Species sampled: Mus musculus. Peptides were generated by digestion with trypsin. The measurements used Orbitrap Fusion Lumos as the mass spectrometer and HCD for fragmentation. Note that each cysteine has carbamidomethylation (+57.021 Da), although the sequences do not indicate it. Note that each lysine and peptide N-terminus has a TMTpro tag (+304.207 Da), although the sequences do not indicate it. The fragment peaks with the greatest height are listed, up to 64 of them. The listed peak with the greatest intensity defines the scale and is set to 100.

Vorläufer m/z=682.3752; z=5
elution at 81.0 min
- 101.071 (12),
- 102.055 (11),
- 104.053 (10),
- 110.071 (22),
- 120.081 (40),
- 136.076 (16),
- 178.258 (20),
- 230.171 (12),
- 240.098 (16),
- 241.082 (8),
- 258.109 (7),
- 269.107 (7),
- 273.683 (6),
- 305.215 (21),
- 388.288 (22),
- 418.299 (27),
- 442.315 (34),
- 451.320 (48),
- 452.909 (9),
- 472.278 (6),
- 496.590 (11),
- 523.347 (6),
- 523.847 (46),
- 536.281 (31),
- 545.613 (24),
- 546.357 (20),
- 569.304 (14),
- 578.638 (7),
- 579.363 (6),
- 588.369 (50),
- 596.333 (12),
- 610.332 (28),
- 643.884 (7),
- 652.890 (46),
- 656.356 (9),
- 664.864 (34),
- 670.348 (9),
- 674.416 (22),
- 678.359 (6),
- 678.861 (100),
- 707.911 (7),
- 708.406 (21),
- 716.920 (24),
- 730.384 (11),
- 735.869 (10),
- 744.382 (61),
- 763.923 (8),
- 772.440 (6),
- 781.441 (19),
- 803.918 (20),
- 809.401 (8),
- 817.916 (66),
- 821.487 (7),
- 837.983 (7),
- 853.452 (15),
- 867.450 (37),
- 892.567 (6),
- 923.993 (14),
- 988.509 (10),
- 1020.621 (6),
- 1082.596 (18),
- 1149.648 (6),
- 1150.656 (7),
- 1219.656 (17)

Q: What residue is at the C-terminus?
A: Residue: lysine (K).

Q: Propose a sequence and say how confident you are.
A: LQQFFNHHMFVLEQEEYKK
Conf.: secure
Next best: nothing close

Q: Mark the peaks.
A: 101.071: Imm-Q, 102.055: Imm-E, 104.053: Imm-M, 110.071: Imm-H, 120.081: Imm-F, 136.076: Imm-Y, 240.098: int EQ-H2O, 258.109: int EQ, 269.107: int HM, 305.215: tag ion, 418.299: b1, 442.315: y2++, 451.320: y1, 452.909: b8+++, 496.590: b9+++, 523.847: y3++, 545.613: b10+++, 546.357: b2, 578.638: b11+++, 579.363: y4-H2O++, 588.369: y4++, 610.332: b7++, 643.884: y5-H2O++, 652.890: y5++, 670.348: b8-NH3++, 674.416: b3, 678.861: b8++, 707.911: y6-H2O++, 708.406: y6-NH3++, 716.920: y6++, 735.869: b9-NH3++, 744.382: b9++, 772.440: y7-H2O++, 781.441: y7++, 809.401: b10-NH3++, 817.916: b10++, 821.487: b4, 837.983: y8++, 867.450: b11++, 923.993: b12++, 988.509: b13++, 1082.596: b6, 1219.656: b7

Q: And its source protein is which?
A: Myosin-2 (Myh2, G3UW82), residues 488 to 506 (shared; other genes: 7).